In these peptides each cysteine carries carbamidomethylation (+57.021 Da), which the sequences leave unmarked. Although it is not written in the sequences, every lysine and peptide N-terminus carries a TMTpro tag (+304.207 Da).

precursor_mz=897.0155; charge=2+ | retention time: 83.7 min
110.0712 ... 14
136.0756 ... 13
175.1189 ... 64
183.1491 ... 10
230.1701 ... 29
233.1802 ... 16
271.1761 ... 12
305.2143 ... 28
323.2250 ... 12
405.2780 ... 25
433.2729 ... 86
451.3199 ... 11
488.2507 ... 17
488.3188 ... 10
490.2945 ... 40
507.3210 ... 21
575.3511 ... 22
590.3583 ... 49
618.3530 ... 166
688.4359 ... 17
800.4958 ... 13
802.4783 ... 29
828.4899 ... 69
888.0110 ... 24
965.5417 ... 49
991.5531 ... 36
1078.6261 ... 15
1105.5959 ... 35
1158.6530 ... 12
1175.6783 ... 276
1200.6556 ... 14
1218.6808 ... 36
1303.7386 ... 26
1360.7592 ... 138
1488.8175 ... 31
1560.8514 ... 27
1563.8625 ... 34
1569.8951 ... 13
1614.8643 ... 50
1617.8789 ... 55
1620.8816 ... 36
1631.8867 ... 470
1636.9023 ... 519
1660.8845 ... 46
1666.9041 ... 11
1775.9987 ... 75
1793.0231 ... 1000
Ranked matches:
1) QGQPIYNISSLLR	99%
Mods: only the fixed ones
Precursor mass error: -0.2 ppm
Protein: Syntaphilin (Snph, B5DF41)
Location: 462-474
Order not shown by the fragments: S10-L12
Peak assignments: 175.1189 (y1), 488.3188 (y4), 575.3511 (y5), 688.4359 (y6), 802.4783 (y7), 965.5417 (y8), 1078.6261 (y9), 1175.6783 (y10), 1303.7386 (y11), 1360.7592 (y12), 433.2729 (b1), 490.2945 (b2), 618.3530 (b3), 828.4899 (b5), 991.5531 (b6), 1105.5959 (b7), 1218.6808 (b8), 271.1761 (y2-NH3), 1158.6530 (y10-NH3), 405.2780 (a1), 590.3583 (a3), 800.4958 (a5), 888.0110 (precursor-H2O++), 1793.0231 (precursor), 488.2507 (internal PIYN), 136.0756 (Y immonium), 305.2143 (whole tag)

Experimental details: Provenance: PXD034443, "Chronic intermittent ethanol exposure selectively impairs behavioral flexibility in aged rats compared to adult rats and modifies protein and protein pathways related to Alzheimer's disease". Organism(s): Rattus norvegicus. Conditions of this sample: material: hippocampus; time: young adult (8 weeks old at start); tmt mix: ethanol gavage and water gavage rats; fraction: 13. Protease: trypsin. Instrument of acquisition: Q Exactive HF.